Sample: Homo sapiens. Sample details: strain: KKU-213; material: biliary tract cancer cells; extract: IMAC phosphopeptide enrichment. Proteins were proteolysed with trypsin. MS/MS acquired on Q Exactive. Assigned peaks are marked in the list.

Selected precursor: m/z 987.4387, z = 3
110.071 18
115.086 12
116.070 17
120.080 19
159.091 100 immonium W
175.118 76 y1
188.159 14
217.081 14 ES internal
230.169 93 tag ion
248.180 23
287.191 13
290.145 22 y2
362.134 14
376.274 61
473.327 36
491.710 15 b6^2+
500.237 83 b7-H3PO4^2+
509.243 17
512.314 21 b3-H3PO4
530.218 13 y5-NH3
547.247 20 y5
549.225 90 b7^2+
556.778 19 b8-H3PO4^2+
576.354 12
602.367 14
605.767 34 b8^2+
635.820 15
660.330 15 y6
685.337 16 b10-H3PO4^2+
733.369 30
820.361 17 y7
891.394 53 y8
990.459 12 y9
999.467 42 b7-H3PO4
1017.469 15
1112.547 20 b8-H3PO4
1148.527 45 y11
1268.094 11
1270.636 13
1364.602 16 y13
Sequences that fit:
  [TMT6plex]-RGS[Phospho]ENEDLWAESEGTVAC[Carbamidomethyl]LGAEDR | very high
Modifications: a TMT 6/10/11-plex tag on the N-terminus, phosphorylation on S3 and carbamidomethylation on C18
Precursor error: +2.9 ppm
Cleavages seen: 12 of 23
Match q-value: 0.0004
Protein match: Peroxisomal membrane protein PEX13 (PEX13, Q92968)
Species: Homo sapiens
Order not fixed by the main ion series: R1-E6, W9-E11, S12-E13, G14-T15, G20-E22